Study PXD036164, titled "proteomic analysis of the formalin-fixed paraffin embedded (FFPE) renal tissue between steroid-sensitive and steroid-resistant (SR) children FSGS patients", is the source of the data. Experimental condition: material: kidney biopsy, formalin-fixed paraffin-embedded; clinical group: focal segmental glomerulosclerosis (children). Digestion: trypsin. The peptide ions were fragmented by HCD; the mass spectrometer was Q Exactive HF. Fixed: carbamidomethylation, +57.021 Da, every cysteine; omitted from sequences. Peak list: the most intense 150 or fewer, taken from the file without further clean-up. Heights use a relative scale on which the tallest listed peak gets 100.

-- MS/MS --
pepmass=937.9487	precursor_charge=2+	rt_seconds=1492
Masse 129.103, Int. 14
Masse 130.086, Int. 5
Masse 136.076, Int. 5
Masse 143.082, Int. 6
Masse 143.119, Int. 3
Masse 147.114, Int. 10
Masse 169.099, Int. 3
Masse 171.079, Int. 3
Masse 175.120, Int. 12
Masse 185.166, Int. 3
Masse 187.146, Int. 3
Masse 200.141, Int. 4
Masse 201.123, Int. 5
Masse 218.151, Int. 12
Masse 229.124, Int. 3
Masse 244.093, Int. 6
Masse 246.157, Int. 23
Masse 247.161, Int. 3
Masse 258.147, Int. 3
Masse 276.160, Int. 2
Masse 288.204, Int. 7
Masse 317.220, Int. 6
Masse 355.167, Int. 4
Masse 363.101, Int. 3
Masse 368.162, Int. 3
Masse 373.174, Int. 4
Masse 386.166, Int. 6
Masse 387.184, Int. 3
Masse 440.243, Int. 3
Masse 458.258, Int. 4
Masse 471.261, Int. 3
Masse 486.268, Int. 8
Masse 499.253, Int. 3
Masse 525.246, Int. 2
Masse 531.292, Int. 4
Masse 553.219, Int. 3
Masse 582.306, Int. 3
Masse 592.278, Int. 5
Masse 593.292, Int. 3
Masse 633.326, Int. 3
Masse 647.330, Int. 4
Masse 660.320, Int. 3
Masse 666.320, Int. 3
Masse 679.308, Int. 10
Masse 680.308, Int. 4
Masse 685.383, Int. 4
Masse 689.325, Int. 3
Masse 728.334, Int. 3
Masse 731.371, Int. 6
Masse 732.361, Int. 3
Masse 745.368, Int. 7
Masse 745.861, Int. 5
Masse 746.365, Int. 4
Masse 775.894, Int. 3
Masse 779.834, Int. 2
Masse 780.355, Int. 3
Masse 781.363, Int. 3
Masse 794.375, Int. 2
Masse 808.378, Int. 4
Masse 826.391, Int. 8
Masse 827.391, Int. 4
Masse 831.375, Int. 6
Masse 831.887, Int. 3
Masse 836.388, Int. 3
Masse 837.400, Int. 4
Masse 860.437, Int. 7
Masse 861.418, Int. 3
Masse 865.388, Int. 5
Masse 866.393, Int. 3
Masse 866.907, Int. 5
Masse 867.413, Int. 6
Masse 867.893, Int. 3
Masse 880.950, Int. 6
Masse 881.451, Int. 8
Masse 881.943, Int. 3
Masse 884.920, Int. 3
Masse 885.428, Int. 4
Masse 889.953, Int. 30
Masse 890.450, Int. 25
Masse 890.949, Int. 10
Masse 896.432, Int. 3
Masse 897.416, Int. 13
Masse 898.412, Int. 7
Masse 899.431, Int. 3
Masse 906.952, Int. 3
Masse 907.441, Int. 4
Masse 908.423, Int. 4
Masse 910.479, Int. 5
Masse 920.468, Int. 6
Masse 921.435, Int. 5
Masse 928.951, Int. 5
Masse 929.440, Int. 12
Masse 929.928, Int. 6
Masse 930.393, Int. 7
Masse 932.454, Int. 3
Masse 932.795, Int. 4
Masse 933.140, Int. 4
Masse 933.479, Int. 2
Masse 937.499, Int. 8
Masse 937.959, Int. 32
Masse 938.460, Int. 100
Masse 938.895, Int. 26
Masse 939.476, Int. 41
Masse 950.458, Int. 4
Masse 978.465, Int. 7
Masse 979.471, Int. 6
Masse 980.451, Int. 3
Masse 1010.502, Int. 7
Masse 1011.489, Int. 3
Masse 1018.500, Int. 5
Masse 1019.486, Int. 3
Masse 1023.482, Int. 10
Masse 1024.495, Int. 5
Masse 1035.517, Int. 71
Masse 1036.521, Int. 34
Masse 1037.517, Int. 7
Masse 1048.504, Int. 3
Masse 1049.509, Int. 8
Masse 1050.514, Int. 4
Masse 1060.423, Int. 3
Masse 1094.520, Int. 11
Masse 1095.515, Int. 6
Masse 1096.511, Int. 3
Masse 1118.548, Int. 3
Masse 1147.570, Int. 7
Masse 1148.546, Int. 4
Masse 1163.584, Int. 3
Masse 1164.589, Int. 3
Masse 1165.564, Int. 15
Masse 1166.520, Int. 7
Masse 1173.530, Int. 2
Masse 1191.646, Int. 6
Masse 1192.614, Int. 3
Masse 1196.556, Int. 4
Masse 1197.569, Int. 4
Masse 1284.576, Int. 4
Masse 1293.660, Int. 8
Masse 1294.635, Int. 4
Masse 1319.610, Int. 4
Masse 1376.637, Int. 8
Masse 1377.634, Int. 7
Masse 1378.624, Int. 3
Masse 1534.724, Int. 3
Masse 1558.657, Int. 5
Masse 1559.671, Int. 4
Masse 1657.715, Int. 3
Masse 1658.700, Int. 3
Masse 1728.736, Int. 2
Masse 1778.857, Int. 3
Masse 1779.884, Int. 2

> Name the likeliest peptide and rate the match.
AAAGDLGGDHLAFSCDVAK
Certainty: 99%
Other possibilities: -

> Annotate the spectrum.
129.103 = y(1)-H2O | 130.086 = y(1)-NH3 | 143.082 = b(2) | 147.114 = y(1) | 200.141 = y(2)-H2O | 201.123 = y(2)-NH3 | 218.151 = y(2) | 244.093 = int AGD | 317.220 = y(3) | 363.101 = int SCD | 368.162 = b(5)-H2O | 386.166 = b(5) | 471.261 = a(6) | 499.253 = b(6) | 525.246 = b(12)++ | 592.278 = y(5) | 660.320 = y(12)++ | 679.308 = y(6) | 680.308 = y(6) 13C | 728.334 = b(9) | 745.368 = y(14)++ | 779.834 = b(16)++ | 794.375 = y(15)-NH3++ | 808.378 = y(7)-H2O | 826.391 = y(7) | 827.391 = y(7) 13C | 831.375 = y(16)++ | 865.388 = b(10) | 866.393 = b(10) 13C | 866.907 = y(17)++ | 867.413 = y(17)++ 13C | 897.416 = y(8) | 898.412 = y(8) 13C | 928.951 = prec-H2O++ | 929.440 = prec-NH3++ | 978.465 = b(11) | 979.471 = b(11) 13C | 1010.502 = y(9) | 1049.509 = b(12) | 1050.514 = b(12) 13C | 1147.570 = y(10) | 1196.556 = b(13) | 1197.569 = b(13) 13C | 1319.610 = y(12) | 1376.637 = y(13) | 1377.634 = y(13) 13C | 1558.657 = b(16) | 1559.671 = b(16) 13C | 1657.715 = b(17)

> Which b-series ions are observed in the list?
b2, b5, b6, b9, b10, b11, b12, b13, b16 and b17.

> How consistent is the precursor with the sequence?
The mass error is +10.7 ppm, as the calculated m/z is 937.9387.